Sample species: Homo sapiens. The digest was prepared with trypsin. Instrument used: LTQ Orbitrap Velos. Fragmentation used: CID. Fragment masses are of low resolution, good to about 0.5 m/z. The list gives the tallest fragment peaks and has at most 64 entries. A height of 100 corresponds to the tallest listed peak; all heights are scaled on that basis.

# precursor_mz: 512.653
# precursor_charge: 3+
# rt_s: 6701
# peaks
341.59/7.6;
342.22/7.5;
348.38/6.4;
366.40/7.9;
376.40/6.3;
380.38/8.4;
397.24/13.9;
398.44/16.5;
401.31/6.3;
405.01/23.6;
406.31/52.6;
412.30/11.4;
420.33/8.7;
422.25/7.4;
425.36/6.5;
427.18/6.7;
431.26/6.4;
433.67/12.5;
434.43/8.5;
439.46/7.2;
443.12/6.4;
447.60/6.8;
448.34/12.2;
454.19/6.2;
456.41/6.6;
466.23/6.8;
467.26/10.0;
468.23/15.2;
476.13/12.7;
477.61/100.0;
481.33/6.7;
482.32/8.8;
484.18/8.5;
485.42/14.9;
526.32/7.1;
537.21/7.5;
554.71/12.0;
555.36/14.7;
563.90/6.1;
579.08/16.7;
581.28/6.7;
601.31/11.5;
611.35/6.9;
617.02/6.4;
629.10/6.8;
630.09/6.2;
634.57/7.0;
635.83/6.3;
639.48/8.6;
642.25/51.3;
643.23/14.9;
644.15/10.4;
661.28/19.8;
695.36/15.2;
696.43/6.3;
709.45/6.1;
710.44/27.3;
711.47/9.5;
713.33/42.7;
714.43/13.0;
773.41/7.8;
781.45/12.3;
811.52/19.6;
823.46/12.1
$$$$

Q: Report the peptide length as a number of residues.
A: 14 residues long.

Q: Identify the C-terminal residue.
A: Lysine (K).

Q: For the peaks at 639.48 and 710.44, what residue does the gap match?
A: The difference is 70.96, which corresponds to alanine (A), residue mass 71.04.

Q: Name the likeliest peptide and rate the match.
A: LK[Label:13C(6)15N(2)]EFLALASSSLLK[Label:13C(6)15N(2)]
Probability: 99%

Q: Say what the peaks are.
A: 468.23 -> y4; 555.36 -> y5; 642.25 -> y6; 713.33 -> y7; 526.32 -> b4; 639.48 -> b5; 710.44 -> b6; 823.46 -> b7; 412.30 -> b7^2; 643.23 -> y6 M+1; 711.47 -> b6 M+1; 714.43 -> y7 M+1

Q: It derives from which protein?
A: Nck-associated protein 1 (NCKAP1, Q9Y2A7), residues 1055 to 1068.